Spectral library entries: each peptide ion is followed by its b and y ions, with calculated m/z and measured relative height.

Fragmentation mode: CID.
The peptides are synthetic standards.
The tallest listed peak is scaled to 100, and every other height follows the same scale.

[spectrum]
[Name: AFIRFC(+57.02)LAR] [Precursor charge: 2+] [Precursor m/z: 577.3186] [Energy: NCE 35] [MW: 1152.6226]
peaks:
979.518   100 (b8)
666.339   94 (y5)
908.481   38 (b7)
488.298   27 (b4)
795.397   27 (b6)
519.271   25 (y4)
175.119   24 (y1)
219.113   17 (b2)
468.266   17 (y7++)
359.240   10 (y3)
246.156   8 (y2)
454.744   8 (b7++)
635.366   8 (b5)
541.800   6 (y8++)
332.197   5 (b3)
411.724   5 (y6++)
398.202   3 (b6++)
490.263   3 (b8++)
260.139   2 (y4++)
822.440   2 (y6)

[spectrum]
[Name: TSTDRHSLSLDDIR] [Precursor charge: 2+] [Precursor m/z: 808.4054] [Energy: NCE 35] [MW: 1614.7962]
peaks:
1328.608   100 (b12)
288.203   64 (y2)
606.328   31 (y10++)
1213.581   25 (b11)
403.230   11 (y3)
1055.548   9 (y9)
664.807   7 (b12++)
561.263   6 (b5)
607.294   5 (b11++)
918.489   4 (y8)
1441.692   4 (b13)
663.842   2 (y11++)
698.322   2 (b6)
718.373   2 (y6)
721.350   2 (b13++)
785.354   2 (b7)
898.438   2 (b8)
1098.554   2 (b10)
518.257   1 (y4)
549.781   1 (b10++)
631.341   1 (y5)
714.365   1 (y12++)
831.457   1 (y7)

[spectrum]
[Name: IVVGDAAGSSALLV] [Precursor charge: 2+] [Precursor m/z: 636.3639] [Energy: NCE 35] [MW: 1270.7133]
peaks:
1041.557   100 (b12)
626.351   20 (b7)
555.314   16 (b6)
1059.568   16 (y12)
231.170   12 (y2)
770.404   12 (b9)
928.473   12 (b11)
960.500   12 (y11)
1154.642   12 (b13)
213.160   8 (b2)
312.228   8 (b3)
484.277   8 (b5)
589.356   8 (y6)
717.414   8 (y8)
788.451   8 (y9)
502.324   4 (y5)
646.377   4 (y7)
903.478   4 (y10)

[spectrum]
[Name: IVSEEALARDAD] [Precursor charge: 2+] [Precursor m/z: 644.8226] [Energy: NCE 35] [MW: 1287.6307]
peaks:
578.304   100 (b11++)
542.785   60 (b10++)
547.247   43 (y5)
969.536   41 (b9)
476.210   38 (y4)
1076.485   37 (y10)
813.435   18 (b8)
1084.563   17 (b10)
742.398   16 (b7)
660.331   15 (y6)
629.314   14 (b6)
731.368   14 (y7)
538.746   12 (y10++)
588.281   11 (y11++)
558.277   10 (b5)
860.411   10 (y8)
485.272   8 (b9++)
320.109   7 (y3)
213.160   5 (b2)
429.234   4 (b4)
989.453   4 (y9)
300.192   3 (b3)
495.230   3 (y9++)
430.709   2 (y8++)
1155.600   1 (b11)

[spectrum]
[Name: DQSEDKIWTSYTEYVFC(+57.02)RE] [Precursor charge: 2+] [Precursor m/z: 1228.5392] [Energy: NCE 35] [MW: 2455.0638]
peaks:
1640.705   100 (y12)
1454.643   52 (b12)
1353.596   40 (b11)
1171.026   31 (y18++)
816.373   26 (b7)
1103.500   26 (b9)
1753.789   24 (y13)
873.392   22 (y6)
1002.453   21 (b8)
941.446   19 (y14++)
1266.546   18 (y9)
611.261   16 (y4)
1155.013   12 (b18++)
1106.996   10 (y17++)
710.329   9 (y5)
998.959   7 (y15++)
1063.480   6 (y16++)
575.194   5 (b5)
703.289   5 (b6)
1845.818   5 (b15)
1583.686   4 (b13)
1881.884   4 (y14)
464.192   3 (y3)
1746.749   3 (b14)
1996.911   3 (y15)
460.167   2 (b4)
1190.532   2 (b10)
1992.886   2 (b16)
923.413   1 (b15++)
1076.962   1 (b17++)

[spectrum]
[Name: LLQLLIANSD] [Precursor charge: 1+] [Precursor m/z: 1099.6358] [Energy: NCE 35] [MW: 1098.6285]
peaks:
966.598   100 (b9)
765.523   83 (b7)
694.486   82 (b6)
879.566   50 (b8)
581.402   43 (b5)
468.318   8 (b4)
873.468   8 (y8)
632.325   7 (y6)
519.241   5 (y5)
745.409   5 (y7)
355.234   3 (b3)
986.552   2 (y9)

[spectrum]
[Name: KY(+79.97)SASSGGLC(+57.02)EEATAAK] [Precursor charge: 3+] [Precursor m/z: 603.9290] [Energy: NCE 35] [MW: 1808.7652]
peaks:
879.388   100 (y8)
440.197   75 (y8++)
466.200   71 (b9++)
818.308   61 (b8)
719.357   52 (y7)
546.215   51 (b10++)
832.337   46 (b16++)
597.277   45 (y12++)
931.392   44 (b9)
761.287   38 (b7)
675.258   32 (b12++)
710.776   30 (b13++)
390.235   29 (y4)
461.272   28 (y5)
590.314   28 (y6)
496.740   21 (y9++)
525.250   21 (y10++)
796.819   21 (b15++)
553.761   18 (y11++)
289.187   16 (y3)
719.828   11 (y15++)
409.658   10 (b8++)
704.265   10 (b6)
218.150   9 (y2)
617.233   9 (b5)
530.201   7 (b4)
676.312   5 (y14++)
372.132   4 (b2)
992.472   4 (y9)
360.182   3 (y7++)
459.164   3 (b3)
610.736   3 (b11++)
640.793   3 (y13++)
841.342   3 (y16++)
352.636   2 (b6++)
1091.423   2 (b10)
186.570   1 (b2++)
1049.493   1 (y10)

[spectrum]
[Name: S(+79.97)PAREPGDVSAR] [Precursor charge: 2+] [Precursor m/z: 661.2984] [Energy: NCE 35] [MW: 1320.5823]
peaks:
577.799   100 (y11++)
529.273   71 (y10++)
432.257   22 (y4)
493.754   8 (y9++)
701.358   6 (y7)
890.340   6 (b8)
621.239   4 (b5)
604.305   2 (y6)
830.400   2 (y8)
492.197   1 (b4)

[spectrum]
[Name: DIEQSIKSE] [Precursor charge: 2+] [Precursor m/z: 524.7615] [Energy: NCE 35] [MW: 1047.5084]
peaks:
363.187   100 (y3)
686.336   95 (b6)
820.405   81 (y7)
235.092   78 (y2)
563.304   61 (y5)
814.430   59 (b7)
691.362   53 (y6)
410.706   48 (y7++)
901.463   41 (b8)
476.271   38 (y4)
229.118   33 (b2)
358.161   32 (b3)
573.251   29 (b5)
486.219   24 (b4)
467.248   18 (y8++)
407.719   10 (b7++)
451.235   10 (b8++)
346.185   3 (y6++)
148.060   1 (y1)

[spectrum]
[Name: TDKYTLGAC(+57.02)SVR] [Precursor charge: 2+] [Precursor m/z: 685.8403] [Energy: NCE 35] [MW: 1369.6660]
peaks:
649.309   100 (y6)
863.440   99 (y8)
1026.504   69 (y9)
577.803   52 (y10++)
762.393   47 (y7)
508.240   38 (b4)
722.372   32 (b6)
592.287   17 (y5)
609.288   14 (b5)
521.250   12 (y4)
345.177   11 (b3)
635.316   7 (y11++)
779.393   7 (b7)
850.430   7 (b8)
361.219   5 (y3)
1196.562   5 (b11)
1010.461   3 (b9)
274.187   2 (y2)
1154.599   2 (y10)

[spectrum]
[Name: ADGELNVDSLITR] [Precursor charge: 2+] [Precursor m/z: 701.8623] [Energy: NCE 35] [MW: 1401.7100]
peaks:
917.505   100 (y8)
589.367   56 (y5)
803.462   53 (y7)
1030.589   51 (y9)
389.251   22 (y3)
600.262   18 (b6)
276.167   17 (y2)
704.394   16 (y6)
486.219   15 (b5)
608.830   15 (y11++)
1127.558   13 (b11)
502.335   12 (y4)
373.135   11 (b4)
814.358   11 (b8)
1014.474   10 (b10)
901.390   5 (b9)
515.798   4 (y9++)
666.344   4 (y12++)
1228.606   4 (b12)
1216.653   3 (y11)
244.093   2 (b3)
580.320   2 (y10++)
1159.632   2 (y10)
459.256   1 (y8++)